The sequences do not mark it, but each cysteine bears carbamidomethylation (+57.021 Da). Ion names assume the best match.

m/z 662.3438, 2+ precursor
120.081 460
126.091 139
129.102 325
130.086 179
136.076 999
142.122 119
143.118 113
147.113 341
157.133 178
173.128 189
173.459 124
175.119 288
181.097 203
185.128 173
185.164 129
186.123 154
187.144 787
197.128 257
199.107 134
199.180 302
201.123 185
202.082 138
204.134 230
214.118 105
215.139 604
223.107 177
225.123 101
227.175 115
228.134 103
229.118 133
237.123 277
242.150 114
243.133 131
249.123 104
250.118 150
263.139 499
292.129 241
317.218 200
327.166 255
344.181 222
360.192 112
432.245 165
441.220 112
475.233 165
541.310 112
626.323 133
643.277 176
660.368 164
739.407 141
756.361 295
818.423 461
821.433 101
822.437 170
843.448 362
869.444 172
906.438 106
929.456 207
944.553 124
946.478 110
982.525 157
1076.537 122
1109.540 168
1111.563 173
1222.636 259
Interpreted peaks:
ion	m/z
y_1	147.11
y_2	204.13
y_3	317.22
y_4	432.25
y_8	818.42
y_9	946.48
y_10	1109.54
b_2	215.14
y_1-H2O	129.10
y_1-NH3	130.09
y_2-H2O	186.12
y_9-NH3	929.46
b_2-H2O	197.13
b_3-H2O	360.19
a_2	187.14
imm(Y)	136.08
Possible peptides:
  ITYQGTDIDLGK (confidence 99%)
Calculated mass: 1322.6718 Da
Intensity explained: 38%
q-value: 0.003
Measured neutral mass: 1322.673 Da
Order not shown by the fragments: I1-T2, G5-I8

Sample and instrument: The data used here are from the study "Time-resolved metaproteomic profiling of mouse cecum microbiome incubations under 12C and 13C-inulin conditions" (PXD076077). Enzymatic digestion was performed using trypsin. Fragmentation: HCD; instrument: Orbitrap Fusion.